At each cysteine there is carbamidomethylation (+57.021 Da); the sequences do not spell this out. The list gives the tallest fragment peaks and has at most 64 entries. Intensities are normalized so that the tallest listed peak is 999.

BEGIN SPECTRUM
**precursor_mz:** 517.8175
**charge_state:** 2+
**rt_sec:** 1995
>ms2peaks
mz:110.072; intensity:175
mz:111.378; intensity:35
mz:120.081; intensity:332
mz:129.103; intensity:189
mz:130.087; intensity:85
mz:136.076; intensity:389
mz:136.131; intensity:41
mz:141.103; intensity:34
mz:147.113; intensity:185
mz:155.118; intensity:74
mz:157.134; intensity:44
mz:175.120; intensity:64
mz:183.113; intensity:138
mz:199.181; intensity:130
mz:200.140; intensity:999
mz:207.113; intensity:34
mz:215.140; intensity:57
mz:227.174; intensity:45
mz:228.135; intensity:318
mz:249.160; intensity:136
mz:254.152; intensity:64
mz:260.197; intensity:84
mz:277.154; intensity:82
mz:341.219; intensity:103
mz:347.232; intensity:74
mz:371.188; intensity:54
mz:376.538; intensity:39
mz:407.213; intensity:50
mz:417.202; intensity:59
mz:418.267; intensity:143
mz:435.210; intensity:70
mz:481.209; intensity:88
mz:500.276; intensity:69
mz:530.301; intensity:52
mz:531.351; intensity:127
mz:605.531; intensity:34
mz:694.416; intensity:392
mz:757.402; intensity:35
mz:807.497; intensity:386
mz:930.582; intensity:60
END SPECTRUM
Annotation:
147.113  y(1) +K
260.197  y(2) +L
347.232  y(3) +S
418.267  y(4) +A
531.351  y(5) +I
694.416  y(6) +Y
807.497  y(7) +I
228.135  b(2) +NL
341.219  b(3) +I
129.103  y(1)-18
130.087  y(1)-17
200.140  a(2)
199.181  internal LI-28
227.174  internal LI
249.160  internal IY-28
277.154  internal IY
136.076  imm. Y
Proposed sequence: NLIYIASLK - 99%
Modifications: none | Theoretical neutral mass: 1033.6172 Da | Explained intensity: 69%

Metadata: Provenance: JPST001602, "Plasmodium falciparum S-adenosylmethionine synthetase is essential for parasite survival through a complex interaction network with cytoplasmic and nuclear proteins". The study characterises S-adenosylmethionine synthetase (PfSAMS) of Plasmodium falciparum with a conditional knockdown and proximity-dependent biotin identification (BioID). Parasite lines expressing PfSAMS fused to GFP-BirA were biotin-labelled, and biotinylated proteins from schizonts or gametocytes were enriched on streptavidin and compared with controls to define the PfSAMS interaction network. Biotin labelling (50 µM); streptavidin bead enrichment; SP3 tryptic digestion; nanoLC on HSS-T3 C18 with a 40-min gradient; Orbitrap Exploris 480 positive-mode DDA Top10; label-free quantification in MaxQuant; three technical replicates. Digested with trypsin. Fragmentation: HCD.